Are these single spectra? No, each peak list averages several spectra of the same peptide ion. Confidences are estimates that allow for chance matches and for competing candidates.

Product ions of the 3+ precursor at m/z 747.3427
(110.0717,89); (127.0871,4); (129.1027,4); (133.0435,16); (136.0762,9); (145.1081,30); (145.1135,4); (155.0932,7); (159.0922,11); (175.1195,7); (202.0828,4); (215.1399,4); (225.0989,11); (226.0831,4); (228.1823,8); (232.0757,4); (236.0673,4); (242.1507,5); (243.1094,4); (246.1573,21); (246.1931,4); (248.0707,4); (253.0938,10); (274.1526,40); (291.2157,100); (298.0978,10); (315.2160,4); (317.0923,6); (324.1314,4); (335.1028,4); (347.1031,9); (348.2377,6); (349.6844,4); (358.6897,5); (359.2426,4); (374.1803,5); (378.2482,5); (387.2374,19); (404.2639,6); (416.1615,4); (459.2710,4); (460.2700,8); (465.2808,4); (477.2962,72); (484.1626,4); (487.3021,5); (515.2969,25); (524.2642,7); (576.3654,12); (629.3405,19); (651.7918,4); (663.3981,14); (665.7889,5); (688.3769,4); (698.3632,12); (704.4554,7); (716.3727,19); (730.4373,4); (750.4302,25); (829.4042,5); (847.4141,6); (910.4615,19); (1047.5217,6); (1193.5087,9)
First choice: (itraq4)-ELQNSMC(cam)ADHC(cam)SSVWK(itraq4) (confidence 0.99)
Molecular formula: C87[13C]6H146N26[15N]2O30S3
Calculated monoisotopic mass: 2239.0064 Da
Stretches of unproven order: C7-D9
Explained peaks: imm. H 110.0717, imm. C(cam) 133.0435, intact tag 145.1081, imm. W 159.0922, NS internal 202.0828, DH-CO internal 225.0989, C(cam)A internal 232.0757, LQ internal 242.1507, QN internal 243.1094, a1 246.1573, C(cam)S internal 248.0707, DH internal 253.0938, b1 274.1526, y1 291.2157, HC(cam) internal 298.0978, C(cam)SS-H2O internal 317.0923, ADH internal 324.1314, C(cam)SS internal 335.1028, C(cam)AD internal 347.1031, a2 359.2426, b2 387.2374, y2-NH3 460.2700, y2 477.2962, C(cam)ADH internal 484.1626, a3 487.3021, b3 515.2969, y7++ 524.2642, y3 576.3654, b4 629.3405, y4 663.3981, b10++ 665.7889, a5 688.3769, b5-H2O 698.3632, b5 716.3727, y5 750.4302, b6-H2O 829.4042, b6 847.4141, y6 910.4615, y7 1047.5217, b9 1193.5087

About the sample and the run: The specimen is from Plasmodium falciparum. Fragmentation used: HCD.